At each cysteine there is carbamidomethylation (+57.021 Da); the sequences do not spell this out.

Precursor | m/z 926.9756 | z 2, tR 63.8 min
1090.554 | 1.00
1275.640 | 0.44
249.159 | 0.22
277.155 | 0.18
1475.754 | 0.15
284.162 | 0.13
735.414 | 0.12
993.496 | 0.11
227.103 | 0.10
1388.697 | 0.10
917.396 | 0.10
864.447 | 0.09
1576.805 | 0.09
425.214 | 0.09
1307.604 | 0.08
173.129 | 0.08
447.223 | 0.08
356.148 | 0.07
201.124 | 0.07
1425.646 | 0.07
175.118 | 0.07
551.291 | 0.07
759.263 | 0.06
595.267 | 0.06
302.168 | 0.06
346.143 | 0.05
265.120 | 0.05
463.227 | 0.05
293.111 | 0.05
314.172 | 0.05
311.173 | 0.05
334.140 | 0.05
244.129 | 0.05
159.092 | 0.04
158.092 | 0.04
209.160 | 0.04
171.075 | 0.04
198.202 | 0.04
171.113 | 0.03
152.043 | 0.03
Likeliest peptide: IYTSLGQPEEAIATFGR, confident, 99%
Modifications: none
Theoretical neutral mass: 1851.9367 Da
Share of listed intensity explained: 75%
Protein match: DnaJ subfamily C member 7 (MMYC01_206586, A0A175W0K6)
Residues: 281-297
Order taken from the database: I1-Y2, G6-Q7, A11-I12, A13-G16
Annotation: 158.092 is y1-NH3 | 171.113 is int LG | 173.129 is int SL-CO | 175.118 is y1 | 201.124 is int SL | 227.103 is int PE | 249.159 is a2 | 265.120 is int YT | 277.155 is b2 | 314.172 is int EAI | 356.148 is int PEE | 447.223 is b4-H2O | 463.227 is y4-NH3 | 551.291 is y5 | 735.414 is y7 | 864.447 is y8 | 993.496 is y9 | 1090.554 is y10 | 1275.640 is y12 | 1388.697 is y13 | 1475.754 is y14 | 1576.805 is y15

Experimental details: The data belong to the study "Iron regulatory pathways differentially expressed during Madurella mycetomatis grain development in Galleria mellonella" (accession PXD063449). The biological source of the sample is Madurella mycetomatis. Recorded for this sample: strain: MM55; material: mycelia; treatment: iron limitation; time: 7 days; medium: iron-deplete yeast nitrogen base with glucose and glutamine, pH 6.5; extract: SDS lysate, FASP tryptic digest. The enzyme used for digestion was trypsin. Spectra were acquired by HCD fragmentation; the instrument was Q Exactive.